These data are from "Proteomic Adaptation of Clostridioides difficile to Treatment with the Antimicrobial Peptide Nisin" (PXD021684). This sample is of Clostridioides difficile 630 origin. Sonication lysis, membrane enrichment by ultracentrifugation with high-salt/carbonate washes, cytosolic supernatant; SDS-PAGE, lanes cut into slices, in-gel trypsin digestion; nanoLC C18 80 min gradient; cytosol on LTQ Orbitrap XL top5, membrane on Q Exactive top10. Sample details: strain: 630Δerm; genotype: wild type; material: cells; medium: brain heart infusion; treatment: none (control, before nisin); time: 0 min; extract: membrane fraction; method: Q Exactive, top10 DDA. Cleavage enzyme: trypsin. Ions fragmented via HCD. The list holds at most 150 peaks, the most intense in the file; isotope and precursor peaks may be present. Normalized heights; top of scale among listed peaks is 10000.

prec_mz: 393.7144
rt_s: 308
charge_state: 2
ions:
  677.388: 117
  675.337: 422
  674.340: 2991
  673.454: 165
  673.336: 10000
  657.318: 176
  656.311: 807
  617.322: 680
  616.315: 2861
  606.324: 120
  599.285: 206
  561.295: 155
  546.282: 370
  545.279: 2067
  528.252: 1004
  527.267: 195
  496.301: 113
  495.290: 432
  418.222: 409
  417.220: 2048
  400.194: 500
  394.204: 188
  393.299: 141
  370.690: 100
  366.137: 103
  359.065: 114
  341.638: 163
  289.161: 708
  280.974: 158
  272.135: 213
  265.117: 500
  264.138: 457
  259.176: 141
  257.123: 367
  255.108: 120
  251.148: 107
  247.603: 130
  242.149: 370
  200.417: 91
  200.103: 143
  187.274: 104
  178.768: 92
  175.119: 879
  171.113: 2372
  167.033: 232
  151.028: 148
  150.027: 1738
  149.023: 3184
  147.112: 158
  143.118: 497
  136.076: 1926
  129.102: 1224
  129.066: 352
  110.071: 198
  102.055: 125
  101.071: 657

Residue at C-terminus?
R (arginine).

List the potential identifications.
LGAQQNR (99%)

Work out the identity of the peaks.
101.071 immonium Q, 129.066 GA internal, 143.118 a2, 171.113 b2, 175.119 y1, 200.103 AQ internal, 242.149 b3, 257.123 QQ internal, 272.135 y2-17, 289.161 y2, 400.194 y3-17, 417.220 y3, 418.222 y3 iso1, 527.267 y4-18, 528.252 y4-17, 545.279 y4, 546.282 y4 iso1, 599.285 y5-17, 616.315 y5, 617.322 y5 iso1, 656.311 y6-17, 657.318 y6-17 iso1, 673.336 y6, 674.340 y6 iso1

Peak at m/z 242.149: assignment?
It is b3 at m/z 242.149: the first 3 residues (LGA), charge 1+.

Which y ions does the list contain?
y1, y2, y3, y4, y5 and y6.

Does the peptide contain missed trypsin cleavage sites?
None present.